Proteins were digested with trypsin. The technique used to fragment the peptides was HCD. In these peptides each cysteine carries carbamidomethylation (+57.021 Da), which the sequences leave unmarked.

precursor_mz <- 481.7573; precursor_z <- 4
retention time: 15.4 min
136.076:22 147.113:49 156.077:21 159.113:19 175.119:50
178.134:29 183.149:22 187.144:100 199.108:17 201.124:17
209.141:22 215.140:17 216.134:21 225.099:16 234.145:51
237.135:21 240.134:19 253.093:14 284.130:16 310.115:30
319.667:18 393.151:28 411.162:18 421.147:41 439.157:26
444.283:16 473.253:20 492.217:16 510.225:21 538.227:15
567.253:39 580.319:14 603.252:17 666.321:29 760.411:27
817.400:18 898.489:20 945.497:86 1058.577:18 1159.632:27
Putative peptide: VKEGDHVTIGQCRPLSK
Estimated confidence: 0.50
Also possible: VKEGDHVTIGQCRPISK (confidence 0.50)
The sequence fits with Ile and with Leu.
Precursor neutral mass: 1923.000 Da
Labelled peaks (top candidate): y1 147.11; b4-17^2 199.11; y2-18 216.13; y2 234.15; internal GDH 310.12; internal EGDH 439.16; y4 444.28; y8^2 473.25; y10^2 580.32; b6 666.32; y6 760.41; y8 945.50; y9 1058.58; y10 1159.63